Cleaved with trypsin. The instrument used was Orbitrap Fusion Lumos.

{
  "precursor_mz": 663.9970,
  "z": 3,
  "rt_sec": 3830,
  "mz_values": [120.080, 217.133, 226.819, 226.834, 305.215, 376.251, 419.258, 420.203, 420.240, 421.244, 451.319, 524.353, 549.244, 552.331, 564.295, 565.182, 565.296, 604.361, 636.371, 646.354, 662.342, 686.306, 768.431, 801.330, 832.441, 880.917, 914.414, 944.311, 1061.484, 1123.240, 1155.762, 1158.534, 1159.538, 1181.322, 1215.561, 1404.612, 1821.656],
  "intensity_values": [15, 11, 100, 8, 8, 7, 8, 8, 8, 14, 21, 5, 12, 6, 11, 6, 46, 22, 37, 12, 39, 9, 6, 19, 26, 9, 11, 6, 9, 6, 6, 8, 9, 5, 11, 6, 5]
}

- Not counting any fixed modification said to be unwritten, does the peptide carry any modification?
  Yes, the following: a TMTpro tag on the N-terminus and formylation on S9.

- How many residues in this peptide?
  The peptide has 14 residues.

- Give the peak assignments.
  120.080 = F immonium | 305.215 = tag ion | 419.258 = b1+ | 420.203 = y3+ | 549.244 = y4+ | 662.342 = b3+ | 686.306 = y5+ | 801.330 = y6+ | 832.441 = b5+ | 914.414 = y7+ | 1061.484 = y8+ | 1158.534 = y9+ | 1159.538 = y9+ M+1 | 1215.561 = y10+

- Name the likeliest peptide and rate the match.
  1. [TMTpro]-NQDLGPFIS[Formyl]HEMNR | 0.90

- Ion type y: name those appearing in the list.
  y3, y4, y5, y6, y7, y8, y9 and y10.

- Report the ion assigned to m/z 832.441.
  The peak at m/z 832.441 comes from b5+, that is, the first 5 residues (NQDLG), charge 1+.

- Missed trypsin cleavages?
  Missed cleavages: none.